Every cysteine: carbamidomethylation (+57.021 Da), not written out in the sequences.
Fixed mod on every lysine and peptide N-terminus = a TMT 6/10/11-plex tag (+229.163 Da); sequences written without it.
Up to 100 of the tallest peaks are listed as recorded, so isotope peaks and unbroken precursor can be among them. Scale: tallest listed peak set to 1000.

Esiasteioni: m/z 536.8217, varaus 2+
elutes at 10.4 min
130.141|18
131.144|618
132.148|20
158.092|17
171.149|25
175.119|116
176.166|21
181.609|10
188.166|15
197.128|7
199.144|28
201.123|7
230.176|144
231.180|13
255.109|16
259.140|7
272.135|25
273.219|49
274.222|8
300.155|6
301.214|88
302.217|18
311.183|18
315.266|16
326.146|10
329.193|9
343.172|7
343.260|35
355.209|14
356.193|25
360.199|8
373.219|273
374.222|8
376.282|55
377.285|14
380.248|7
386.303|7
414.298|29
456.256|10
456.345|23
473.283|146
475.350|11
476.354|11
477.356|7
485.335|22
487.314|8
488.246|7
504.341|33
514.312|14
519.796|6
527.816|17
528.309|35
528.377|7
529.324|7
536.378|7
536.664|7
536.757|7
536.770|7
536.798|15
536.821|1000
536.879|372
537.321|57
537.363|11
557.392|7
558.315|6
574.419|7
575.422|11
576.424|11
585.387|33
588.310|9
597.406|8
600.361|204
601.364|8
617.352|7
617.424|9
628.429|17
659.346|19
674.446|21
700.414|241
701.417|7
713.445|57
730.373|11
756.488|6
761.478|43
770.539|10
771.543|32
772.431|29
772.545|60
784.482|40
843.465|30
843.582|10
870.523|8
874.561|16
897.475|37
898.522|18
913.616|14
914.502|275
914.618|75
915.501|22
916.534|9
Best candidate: ALADLANR (99%)
Modified residues: only the fixed ones
Molecular formula: C43[13C]4H82N13[15N]O14
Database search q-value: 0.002
Organism: Escherichia coli
Cleavage: one end was not made by the enzyme
Order not fixed by the main ion series: none
Annotated peaks: y(1) = 175.119, y(3) = 360.199, y(4) = 473.283, y(5) = 588.310, y(6) = 659.346, y(7) = 772.431, b(4) = 600.361, b(5) = 713.445, b(6) = 784.482, b(7) = 898.522, y(1)-NH3 = 158.092, y(2)-NH3 = 272.135, y(3)-NH3 = 343.172, y(4)-NH3 = 456.256, a(7) = 870.523, prec-H2O++ = 527.816, prec-NH3++ = 528.309, prec++ = 536.821, internal-LAD = 300.155, tag reporter = 130.141, tag reporter = 131.144, tag reporter isotope = 132.148, prec++ isotope = 537.321, b(4) isotope = 601.364

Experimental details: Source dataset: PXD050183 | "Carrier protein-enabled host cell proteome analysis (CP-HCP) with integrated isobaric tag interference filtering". Sample source (organism): Escherichia coli. Experimental condition: strain: DH5-alpha; material: cell lysate digest; medium: LB broth. Proteins were subjected to digestion with trypsin. Fragmentation was carried out by HCD, with Orbitrap Fusion as the instrument.